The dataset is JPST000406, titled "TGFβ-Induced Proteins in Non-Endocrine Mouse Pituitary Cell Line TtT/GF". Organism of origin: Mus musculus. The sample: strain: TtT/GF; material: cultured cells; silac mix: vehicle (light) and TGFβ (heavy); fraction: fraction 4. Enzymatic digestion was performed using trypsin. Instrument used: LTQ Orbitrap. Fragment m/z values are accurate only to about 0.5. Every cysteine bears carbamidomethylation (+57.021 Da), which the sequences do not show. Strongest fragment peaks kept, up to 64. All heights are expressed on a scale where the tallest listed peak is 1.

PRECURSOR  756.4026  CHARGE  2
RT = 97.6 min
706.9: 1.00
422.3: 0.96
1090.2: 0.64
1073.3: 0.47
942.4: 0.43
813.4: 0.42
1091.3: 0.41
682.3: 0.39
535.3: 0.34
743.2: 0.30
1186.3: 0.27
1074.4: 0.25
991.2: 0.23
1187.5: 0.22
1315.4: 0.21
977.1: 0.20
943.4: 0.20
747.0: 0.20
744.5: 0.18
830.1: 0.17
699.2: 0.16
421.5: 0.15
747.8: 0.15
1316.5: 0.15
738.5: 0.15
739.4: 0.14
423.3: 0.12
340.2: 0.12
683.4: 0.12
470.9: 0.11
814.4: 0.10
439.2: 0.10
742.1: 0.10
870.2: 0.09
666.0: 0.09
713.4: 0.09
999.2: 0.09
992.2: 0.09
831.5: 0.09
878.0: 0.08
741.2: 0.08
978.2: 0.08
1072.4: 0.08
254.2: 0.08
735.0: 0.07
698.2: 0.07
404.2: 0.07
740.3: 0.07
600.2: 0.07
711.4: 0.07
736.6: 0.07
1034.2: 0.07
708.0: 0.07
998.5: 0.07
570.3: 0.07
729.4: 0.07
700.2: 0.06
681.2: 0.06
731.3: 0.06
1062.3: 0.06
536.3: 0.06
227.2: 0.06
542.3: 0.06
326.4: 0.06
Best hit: VPELMEMFLPATK[+6.0201] - almost certain
PTMs: a heavy SILAC label on K13 | Chemical formula: C63[13C]6H112N14O19S2 | Matched intensity: 70% | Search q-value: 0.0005 | Protein: AP-1 complex subunit gamma-1 (Ap1g1, P22892) | Location: 168-180
Fragment ions:
254.2,y2 +TK[+6.0201]
422.3,y4 +PA
535.3,y5 +L
682.3,y6 +F
813.4,y7 +M
942.4,y8 +E
1073.3,y9 +M
1186.3,y10 +L
1315.4,y11 +E
706.9,y12^2 +P
439.2,b4
570.3,b5 +M
699.2,b6 +E
830.1,b7 +M
977.1,b8 +F
1090.2,b9 +L
404.2,y4-H2O
681.2,b6-H2O
1072.4,b9-H2O
542.3,a5
1062.3,a9
747.0,p-H2O^2
423.3,y4 13C
536.3,y5 13C
683.4,y6 13C
700.2,b6 13C
814.4,y7 13C
943.4,y8 13C
978.2,b8 13C
1074.4,y9 13C
1091.3,b9 13C
1316.5,y11 13C